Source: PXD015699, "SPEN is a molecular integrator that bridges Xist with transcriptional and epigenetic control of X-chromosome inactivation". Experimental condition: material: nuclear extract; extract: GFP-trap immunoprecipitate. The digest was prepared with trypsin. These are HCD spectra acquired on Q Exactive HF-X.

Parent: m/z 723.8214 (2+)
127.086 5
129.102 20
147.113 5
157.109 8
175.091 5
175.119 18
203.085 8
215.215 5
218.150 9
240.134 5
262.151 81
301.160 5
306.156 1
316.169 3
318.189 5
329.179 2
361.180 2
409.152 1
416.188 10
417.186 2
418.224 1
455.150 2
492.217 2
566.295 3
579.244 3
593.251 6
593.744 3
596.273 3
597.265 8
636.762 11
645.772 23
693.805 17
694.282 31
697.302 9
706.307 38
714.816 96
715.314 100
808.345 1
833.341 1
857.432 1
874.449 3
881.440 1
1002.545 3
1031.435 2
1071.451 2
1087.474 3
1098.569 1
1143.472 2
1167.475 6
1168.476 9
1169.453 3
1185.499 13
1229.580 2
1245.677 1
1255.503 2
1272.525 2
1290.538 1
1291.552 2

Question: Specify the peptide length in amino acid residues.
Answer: 12 residues long.

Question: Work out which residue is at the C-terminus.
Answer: Arginine [R].

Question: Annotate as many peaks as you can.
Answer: 175.119 y(1), 262.151 y(2), 597.265 y(5), 1031.435 y(8), 301.160 b(3), 416.188 b(4), 579.244 b(5), 694.282 b(6), 1185.499 b(10), 593.251 b(10)++, 1272.525 b(11), 636.762 b(11)++, 157.109 y(1)-H2O, 833.341 b(7)-NH3, 417.186 b(7)-NH3++, 1167.475 b(10)-H2O, 1168.476 b(10)-NH3, 1255.503 b(11)-NH3, 714.816 prec-H2O++, 715.314 prec-NH3++, 492.217 internal-YDRG

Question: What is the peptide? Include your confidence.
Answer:
- GSRDYDRGYDSR: almost certain, 99%

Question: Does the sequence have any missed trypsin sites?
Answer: 2: after R3 and R7.

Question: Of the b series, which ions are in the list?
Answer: b3, b4, b5, b6, b10 and b11.

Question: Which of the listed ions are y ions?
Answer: y1, y2, y5 and y8.

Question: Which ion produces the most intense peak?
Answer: What appears at m/z 715.314 is prec-NH3++, namely the whole peptide after loss of ammonia.